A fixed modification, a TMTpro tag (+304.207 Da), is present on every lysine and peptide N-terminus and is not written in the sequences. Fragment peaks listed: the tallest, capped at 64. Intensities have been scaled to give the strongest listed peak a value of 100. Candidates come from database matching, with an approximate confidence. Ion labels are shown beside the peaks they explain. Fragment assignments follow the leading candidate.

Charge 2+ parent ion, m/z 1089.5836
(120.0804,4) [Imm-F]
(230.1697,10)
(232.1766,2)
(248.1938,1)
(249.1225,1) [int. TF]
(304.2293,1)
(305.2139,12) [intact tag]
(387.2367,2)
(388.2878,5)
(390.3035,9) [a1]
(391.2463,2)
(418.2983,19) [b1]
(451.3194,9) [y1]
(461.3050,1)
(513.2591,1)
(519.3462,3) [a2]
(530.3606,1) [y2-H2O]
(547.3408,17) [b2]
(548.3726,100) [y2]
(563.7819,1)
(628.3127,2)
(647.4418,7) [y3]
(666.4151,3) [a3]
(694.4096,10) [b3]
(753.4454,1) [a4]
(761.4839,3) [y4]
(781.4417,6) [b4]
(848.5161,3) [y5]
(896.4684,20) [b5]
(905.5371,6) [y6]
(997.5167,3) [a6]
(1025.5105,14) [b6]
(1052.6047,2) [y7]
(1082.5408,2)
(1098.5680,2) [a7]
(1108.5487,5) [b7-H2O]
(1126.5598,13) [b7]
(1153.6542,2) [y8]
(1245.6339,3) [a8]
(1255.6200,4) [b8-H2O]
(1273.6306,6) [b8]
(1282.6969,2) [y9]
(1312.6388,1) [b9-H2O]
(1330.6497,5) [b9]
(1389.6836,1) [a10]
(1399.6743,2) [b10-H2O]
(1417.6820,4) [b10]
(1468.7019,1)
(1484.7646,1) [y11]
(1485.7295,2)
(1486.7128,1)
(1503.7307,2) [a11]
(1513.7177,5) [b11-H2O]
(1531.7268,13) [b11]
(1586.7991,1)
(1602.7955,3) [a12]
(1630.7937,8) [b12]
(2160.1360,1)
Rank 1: LEFSDETFGSNVPK - very high, 99%
Elemental formula: C86[13C]14H154N18[15N]4O31
Calculated mass: 2177.1501 Da
Precursor mass error: +1.1 ppm
Taxon: Mus musculus
Stretches of unproven order: none

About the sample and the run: The sample was obtained from Mus musculus. Conditions of this sample: strain: C57BL/6J; genotype: wild type; mixed in run: ages 6, 15, 24 and 30 months. The sample was digested using trypsin. Source instrument: Orbitrap Fusion Lumos.